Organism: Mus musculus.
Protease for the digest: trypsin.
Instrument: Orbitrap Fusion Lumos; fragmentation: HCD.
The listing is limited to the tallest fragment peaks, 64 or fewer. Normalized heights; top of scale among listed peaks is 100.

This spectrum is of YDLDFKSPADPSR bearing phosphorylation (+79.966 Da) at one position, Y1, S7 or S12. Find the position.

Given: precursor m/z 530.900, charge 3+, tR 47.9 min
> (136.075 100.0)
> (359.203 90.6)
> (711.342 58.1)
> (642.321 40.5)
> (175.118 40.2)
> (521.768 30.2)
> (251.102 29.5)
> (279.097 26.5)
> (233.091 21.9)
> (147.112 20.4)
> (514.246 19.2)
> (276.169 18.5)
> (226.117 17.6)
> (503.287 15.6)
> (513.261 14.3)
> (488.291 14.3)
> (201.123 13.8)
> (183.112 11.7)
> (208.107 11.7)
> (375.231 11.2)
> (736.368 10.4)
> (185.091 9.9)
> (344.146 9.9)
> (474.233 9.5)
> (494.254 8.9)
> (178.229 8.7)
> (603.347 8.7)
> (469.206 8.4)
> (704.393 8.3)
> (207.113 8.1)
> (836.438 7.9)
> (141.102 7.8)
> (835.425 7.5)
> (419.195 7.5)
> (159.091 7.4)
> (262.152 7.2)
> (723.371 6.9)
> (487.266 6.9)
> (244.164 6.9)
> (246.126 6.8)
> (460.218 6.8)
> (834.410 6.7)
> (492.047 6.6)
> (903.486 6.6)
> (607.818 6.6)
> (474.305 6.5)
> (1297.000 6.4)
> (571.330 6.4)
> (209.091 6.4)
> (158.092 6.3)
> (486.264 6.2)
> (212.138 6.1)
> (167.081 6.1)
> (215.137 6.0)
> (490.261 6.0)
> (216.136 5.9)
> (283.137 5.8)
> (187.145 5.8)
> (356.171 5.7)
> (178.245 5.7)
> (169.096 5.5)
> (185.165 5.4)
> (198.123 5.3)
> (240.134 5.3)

YDLDFKS(ph)PADPSR, with S7 as the site. Checked against y3 at 359.203, y4 at 474.233 and y6 at 642.321: S7 fits, no fit for S12. Modification at S7 explains b2 at 279.097 and y8++ at 469.206; modification at Y1 does not.

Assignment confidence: 99%
Peaks accounted for: 136.075 imm Y, 141.102 int(PA-CO), 158.092 y1-NH3, 167.081 int(PS-H2O), 169.096 int(PA), 175.118 y1, 185.091 int(PS), 251.102 a2, 262.152 y2, 276.169 int(FK), 279.097 b2, 344.146 int(DLD), 356.171 y7-H3PO4++, 359.203 y3, 469.206 y8++, 474.233 y4, 607.818 y11-H3PO4++, 642.321 y6, 711.342 y7-H3PO4